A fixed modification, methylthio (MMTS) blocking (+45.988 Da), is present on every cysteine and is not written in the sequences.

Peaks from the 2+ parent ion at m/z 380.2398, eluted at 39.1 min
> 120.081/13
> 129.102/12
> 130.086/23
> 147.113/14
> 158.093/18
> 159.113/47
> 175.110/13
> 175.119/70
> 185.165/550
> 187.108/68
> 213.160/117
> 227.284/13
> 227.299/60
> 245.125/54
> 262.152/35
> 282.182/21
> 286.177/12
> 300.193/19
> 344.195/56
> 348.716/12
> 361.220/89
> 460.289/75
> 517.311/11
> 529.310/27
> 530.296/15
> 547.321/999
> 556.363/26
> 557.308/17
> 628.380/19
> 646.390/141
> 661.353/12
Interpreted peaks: 175.119 = y1+ +R, 262.152 = y2+ +S, 361.220 = y3+ +V, 460.289 = y4+ +V, 547.321 = y5+ +S, 646.390 = y6+ +V, 213.160 = b2+ +LV, 300.193 = b3+ +S, 158.093 = y1-NH3+, 245.125 = y2-NH3+, 344.195 = y3-NH3+, 529.310 = y5-H2O+, 530.296 = y5-NH3+, 628.380 = y6-H2O+, 282.182 = b3-H2O+, 185.165 = a2+, 159.113 = VS-CO internal, 187.108 = VS internal, 286.177 = VSV internal
Proposed peptides:
* LVSVVSR (confidence 99%)
Modified residues: none
Formula: C33H62N10O10
Mass error: +0.0 ppm
Matched intensity: 91%
Cleavages seen: 6 of 6
Order not fixed by the main ion series: none

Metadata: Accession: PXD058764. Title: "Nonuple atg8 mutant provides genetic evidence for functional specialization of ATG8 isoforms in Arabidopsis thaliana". The sample is from Arabidopsis thaliana. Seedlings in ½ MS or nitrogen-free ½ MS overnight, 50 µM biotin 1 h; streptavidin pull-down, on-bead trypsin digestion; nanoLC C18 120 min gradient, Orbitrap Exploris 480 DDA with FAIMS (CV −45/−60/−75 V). Sample details: strain: Col-0; material: seedlings, 7-day-old; extract: streptavidin pull-down of biotinylated proteins, on-bead trypsin digest. Digestion: trypsin. Fragmentation by HCD; spectra measured on Orbitrap Exploris 480.